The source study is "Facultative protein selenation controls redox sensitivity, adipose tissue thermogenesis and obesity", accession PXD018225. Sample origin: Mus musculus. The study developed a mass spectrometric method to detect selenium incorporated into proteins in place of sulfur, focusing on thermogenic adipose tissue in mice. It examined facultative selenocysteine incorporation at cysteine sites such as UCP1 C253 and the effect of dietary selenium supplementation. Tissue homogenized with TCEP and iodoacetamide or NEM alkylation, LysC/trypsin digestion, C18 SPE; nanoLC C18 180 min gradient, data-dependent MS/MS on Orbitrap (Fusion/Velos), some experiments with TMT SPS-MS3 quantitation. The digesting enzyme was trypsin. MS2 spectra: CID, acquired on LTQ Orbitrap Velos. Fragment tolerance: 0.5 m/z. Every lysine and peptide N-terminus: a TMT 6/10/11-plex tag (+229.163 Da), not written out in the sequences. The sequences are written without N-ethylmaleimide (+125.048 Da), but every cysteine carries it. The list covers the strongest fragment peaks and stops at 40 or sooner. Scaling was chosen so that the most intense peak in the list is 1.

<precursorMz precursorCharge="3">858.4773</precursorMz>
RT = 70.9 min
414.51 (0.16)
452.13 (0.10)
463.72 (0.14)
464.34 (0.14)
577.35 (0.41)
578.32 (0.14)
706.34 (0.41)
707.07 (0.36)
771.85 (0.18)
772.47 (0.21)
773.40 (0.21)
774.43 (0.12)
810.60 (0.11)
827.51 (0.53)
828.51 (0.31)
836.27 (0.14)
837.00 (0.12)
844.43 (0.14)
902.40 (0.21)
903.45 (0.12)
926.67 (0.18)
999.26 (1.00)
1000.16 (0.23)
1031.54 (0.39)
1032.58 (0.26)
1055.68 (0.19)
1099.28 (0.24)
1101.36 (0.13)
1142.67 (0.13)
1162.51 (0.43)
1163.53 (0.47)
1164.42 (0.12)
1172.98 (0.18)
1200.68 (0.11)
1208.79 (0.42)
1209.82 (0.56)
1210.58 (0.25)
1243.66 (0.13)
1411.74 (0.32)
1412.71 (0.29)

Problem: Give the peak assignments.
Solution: 827.51 -> y5+; 414.51 -> y5++; 926.67 -> y6+; 463.72 -> y6++; 1142.67 -> y8+; 1243.66 -> y9+; 1411.74 -> y11+; 706.34 -> y11++; 771.85 -> y12++; 836.27 -> y13++; 999.26 -> y16++; 1099.28 -> y18++; 464.34 -> b2+; 577.35 -> b3+; 902.40 -> b6+; 1031.54 -> b7+; 1162.51 -> b8+; 1101.36 -> b16++; 810.60 -> y5-NH3+; 1055.68 -> y7+ or y17++; 578.32 -> b3+ M+1; 828.51 -> y5+ M+1; 903.45 -> b6+ M+1; 1032.58 -> b7+ M+1; 1412.71 -> y11+ M+1

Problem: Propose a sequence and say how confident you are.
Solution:
#1 FSLPVEEMPATSEVPKPTR 0.99

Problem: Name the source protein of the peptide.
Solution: Nesprin-2 (Syne2, Q6ZWQ0), residues 2363 to 2381.

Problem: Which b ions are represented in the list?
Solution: b2, b3, b6, b7, b8 and b16.

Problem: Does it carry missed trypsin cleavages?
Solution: Zero.

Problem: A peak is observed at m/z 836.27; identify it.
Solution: m/z: 836.27 | Ion: y13++ | Description: the last 13 residues (EMPATSEVPKPTR), charge 2+